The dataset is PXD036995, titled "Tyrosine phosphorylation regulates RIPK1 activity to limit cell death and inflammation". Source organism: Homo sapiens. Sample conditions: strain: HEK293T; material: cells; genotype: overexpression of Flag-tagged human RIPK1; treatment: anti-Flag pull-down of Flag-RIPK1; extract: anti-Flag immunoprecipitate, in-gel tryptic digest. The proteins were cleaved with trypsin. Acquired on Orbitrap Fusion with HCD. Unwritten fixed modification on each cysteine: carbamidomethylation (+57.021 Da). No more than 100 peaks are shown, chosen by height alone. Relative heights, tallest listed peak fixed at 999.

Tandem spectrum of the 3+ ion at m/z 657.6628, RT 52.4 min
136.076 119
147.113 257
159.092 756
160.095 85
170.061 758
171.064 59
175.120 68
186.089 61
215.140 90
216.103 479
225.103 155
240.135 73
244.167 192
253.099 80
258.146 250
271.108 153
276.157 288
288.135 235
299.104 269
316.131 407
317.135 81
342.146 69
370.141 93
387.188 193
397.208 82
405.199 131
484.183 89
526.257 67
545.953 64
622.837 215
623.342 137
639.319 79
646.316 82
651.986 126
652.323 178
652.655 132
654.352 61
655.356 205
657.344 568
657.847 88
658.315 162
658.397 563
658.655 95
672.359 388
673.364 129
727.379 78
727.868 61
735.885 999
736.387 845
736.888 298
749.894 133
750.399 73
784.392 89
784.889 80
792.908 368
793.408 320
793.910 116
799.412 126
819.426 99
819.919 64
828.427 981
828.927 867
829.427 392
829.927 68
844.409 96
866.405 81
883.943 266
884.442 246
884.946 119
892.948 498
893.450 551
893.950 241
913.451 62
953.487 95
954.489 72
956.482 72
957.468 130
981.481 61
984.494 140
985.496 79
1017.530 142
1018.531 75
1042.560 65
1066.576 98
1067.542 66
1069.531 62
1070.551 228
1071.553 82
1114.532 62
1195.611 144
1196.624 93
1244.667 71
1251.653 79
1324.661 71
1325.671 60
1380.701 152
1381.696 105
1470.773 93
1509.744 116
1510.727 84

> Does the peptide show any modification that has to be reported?
Modifications to report: none.

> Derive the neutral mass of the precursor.
1969.967 Da, the result of (m/z minus 1.00728) times 3.

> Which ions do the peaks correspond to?
m/z 147.113: y1
m/z 159.092: W immonium
m/z 160.095: W immonium isotope
m/z 186.089: internal AN
m/z 258.146: y2-H2O
m/z 276.157: y2
m/z 288.135: a2
m/z 316.131: b2
m/z 317.135: b2 isotope
m/z 387.188: y3-H2O
m/z 397.208: internal PGIE
m/z 405.199: y3
m/z 484.183: b4-NH3
m/z 526.257: b9²⁺
m/z 622.837: y11²⁺
m/z 623.342: y11²⁺ isotope
m/z 651.986: prec-NH3³⁺
m/z 652.323: prec-NH3³⁺ isotope
m/z 652.655: prec-NH3³⁺ 2nd isotope
m/z 654.352: y6-H2O
m/z 672.359: y6
m/z 673.364: y6 isotope
m/z 727.379: y13-NH3²⁺
m/z 735.885: y13²⁺
m/z 736.387: y13²⁺ isotope
m/z 736.888: y13²⁺ 2nd isotope
m/z 784.392: y14-NH3²⁺
m/z 784.889: y14-NH3²⁺ isotope
m/z 792.908: y14²⁺
m/z 793.408: y14²⁺ isotope
m/z 793.910: y14²⁺ 2nd isotope
m/z 819.426: y7
m/z 828.427: y15²⁺
m/z 828.927: y15²⁺ isotope
m/z 829.427: y15²⁺ 2nd isotope
m/z 829.927: y15²⁺ 3rd isotope
m/z 883.943: y16-H2O²⁺
m/z 884.442: y16-H2O²⁺ isotope
m/z 884.946: y16-H2O²⁺ 2nd isotope
m/z 892.948: y16²⁺
m/z 893.450: y16²⁺ isotope
m/z 893.950: y16²⁺ 2nd isotope
m/z 1017.530: y9
m/z 1018.531: y9 isotope
m/z 1244.667: y11
m/z 1470.773: y13

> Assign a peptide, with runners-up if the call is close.
WEANPEARPTFPGIEEK
Est. probability: 0.99

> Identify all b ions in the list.
b2 and b9.

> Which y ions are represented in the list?
y1, y2, y3, y6, y7, y9, y11, y13, y14, y15 and y16.

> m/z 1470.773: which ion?
The peak at m/z 1470.773 is the ion y13, which here means the last 13 residues (PEARPTFPGIEEK), charge 1+.

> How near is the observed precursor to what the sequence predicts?
The deviation from the calculated m/z of 657.6584 is +6.7 ppm.